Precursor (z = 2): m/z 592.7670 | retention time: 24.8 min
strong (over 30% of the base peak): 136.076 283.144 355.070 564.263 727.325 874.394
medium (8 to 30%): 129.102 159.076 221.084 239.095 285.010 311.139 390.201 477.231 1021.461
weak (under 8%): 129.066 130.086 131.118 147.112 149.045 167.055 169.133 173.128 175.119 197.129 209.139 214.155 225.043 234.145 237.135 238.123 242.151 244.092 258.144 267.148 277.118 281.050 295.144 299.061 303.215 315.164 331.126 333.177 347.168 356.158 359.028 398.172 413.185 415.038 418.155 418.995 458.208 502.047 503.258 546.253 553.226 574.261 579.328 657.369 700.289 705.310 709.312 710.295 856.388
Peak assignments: 136.076 -> Imm-Y; 283.144 -> a2; 874.394 -> y7; 727.325 -> y6; 564.263 -> y5; 311.139 -> b2; 1021.461 -> y8; 477.231 -> y4; 129.102 -> y1-18; 390.201 -> y3; 147.112 -> y1; 333.177 -> y2; 418.155 -> internal SSGE(+57.02); 267.148 -> internal FF-28; 130.086 -> y1-17; 856.388 -> y7-18; 331.126 -> internal SGE(+57.02); 315.164 -> y2-18; 458.208 -> b3; 244.092 -> internal GE(+57.02); 295.144 -> internal FF; 546.253 -> y5-18; 710.295 -> y6-17; 709.312 -> y6-18; 398.172 -> internal FYS
First choice: YFFYSSGE(+57.02)K
Estimated confidence: very likely
Explained intensity: 74%
Backbone bonds with an ion: 8 of 8
Neutral mass: 1183.519 Da
Stretches of unproven order: none

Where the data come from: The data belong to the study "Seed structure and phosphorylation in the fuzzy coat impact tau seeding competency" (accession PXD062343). The biological material was derived from Homo sapiens. Experimental condition: treatment: GSK3 beta + SAPK4 (MAPK13) + CK1 delta kinases. Digestion protease: trypsin. Spectra were acquired by HCD fragmentation; the instrument was Orbitrap Exploris 480.